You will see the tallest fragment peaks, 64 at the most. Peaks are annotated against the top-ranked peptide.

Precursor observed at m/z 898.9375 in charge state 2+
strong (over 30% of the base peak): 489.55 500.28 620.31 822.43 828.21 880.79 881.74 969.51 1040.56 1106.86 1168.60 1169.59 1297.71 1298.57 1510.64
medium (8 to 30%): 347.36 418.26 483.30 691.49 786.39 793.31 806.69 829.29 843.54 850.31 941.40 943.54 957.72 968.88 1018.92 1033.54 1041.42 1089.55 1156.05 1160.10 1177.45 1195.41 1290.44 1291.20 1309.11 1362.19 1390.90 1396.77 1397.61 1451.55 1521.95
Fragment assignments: [(347.36, "y3"), (418.26, "y4"), (489.55, "y5"), (620.31, "y6"), (691.49, "y7"), (822.43, "y8"), (969.51, "y9"), (1040.56, "y10"), (1168.60, "y11"), (1297.71, "y12"), (1396.77, "y13"), (1510.64, "y14"), (806.69, "y15^2"), (500.28, "b5"), (828.21, "b8"), (1177.45, "b11"), (483.30, "b5-NH3"), (1089.55, "b10-NH3"), (1290.44, "b12-H2O"), (829.29, "b8+i"), (1041.42, "y10+i"), (1169.59, "y11+i"), (1298.57, "y12+i")]
Best candidate: NATNVEQAFMAMAASIK
Match probability: 99%
Monoisotopic mass: 1795.8597 Da | Cleavages seen: 13 of 16 | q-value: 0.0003 | Observed mass: 1795.860 Da

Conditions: The sample material stems from Oryza sativa. The sample: material: undifferentiated cultured cells; extract: tryptic digest. Enzyme used for proteolysis: trypsin. The data come from LTQ Orbitrap. Low-resolution MS/MS; allow 0.5 m/z on fragment masses.